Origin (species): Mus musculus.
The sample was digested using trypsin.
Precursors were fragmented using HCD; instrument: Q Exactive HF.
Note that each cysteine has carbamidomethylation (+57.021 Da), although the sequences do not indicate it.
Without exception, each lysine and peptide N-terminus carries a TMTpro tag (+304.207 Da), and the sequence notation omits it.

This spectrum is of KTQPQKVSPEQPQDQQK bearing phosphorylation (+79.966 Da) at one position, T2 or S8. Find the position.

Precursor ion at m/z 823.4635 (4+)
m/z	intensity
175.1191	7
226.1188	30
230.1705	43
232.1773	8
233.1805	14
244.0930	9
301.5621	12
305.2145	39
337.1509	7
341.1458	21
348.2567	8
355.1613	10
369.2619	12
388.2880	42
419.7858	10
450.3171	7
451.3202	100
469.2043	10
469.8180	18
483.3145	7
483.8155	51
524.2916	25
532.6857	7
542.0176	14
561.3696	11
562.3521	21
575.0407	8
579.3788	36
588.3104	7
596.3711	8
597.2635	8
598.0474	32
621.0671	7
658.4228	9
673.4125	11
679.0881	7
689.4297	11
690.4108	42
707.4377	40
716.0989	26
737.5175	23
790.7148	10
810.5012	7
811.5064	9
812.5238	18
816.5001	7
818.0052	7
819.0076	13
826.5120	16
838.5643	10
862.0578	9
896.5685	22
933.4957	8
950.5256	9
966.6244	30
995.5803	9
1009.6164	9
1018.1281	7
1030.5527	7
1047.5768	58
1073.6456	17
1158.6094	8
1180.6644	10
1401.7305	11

The peptide is KTQPQKVS(ph)PEQPQDQQK, with the modification on S8. Judged by b3(2+) at 483.8155, b6(2+) at 812.5238 and b3 at 966.6244, the fit is to S8 and not to T2.

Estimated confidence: confident
Fragment matches: 451.3202 y1, 579.3788 y2, 707.4377 y3, 950.5256 y5, 1047.5768 y6, 524.2916 y6(2+), 1401.7305 y9, 737.5175 b1, 369.2619 b1(2+), 838.5643 b2, 419.7858 b2(2+), 966.6244 b3, 483.8155 b3(2+), 596.3711 b5(2+), 812.5238 b6(2+), 542.0176 b6(3+), 862.0578 b7(2+), 575.0407 b7(3+), 561.3696 y2-H2O, 562.3521 y2-NH3, 689.4297 y3-H2O, 690.4108 y3-NH3, 933.4957 y5-NH3, 1030.5527 y6-NH3, 1158.6094 y7-NH3, 896.5685 b8-H3PO4(2+), 1009.6164 b10-H3PO4(2+), 1073.6456 b11-H3PO4(2+), 226.1188 int. QP, 244.0930 int. QD, 337.1509 int. PEQ-H2O, 341.1458 int. PQD, 355.1613 int. PEQ, 469.2043 int. QPQD, 597.2635 int. PQDQQ, 658.4228 int. PQK, 305.2145 intact tag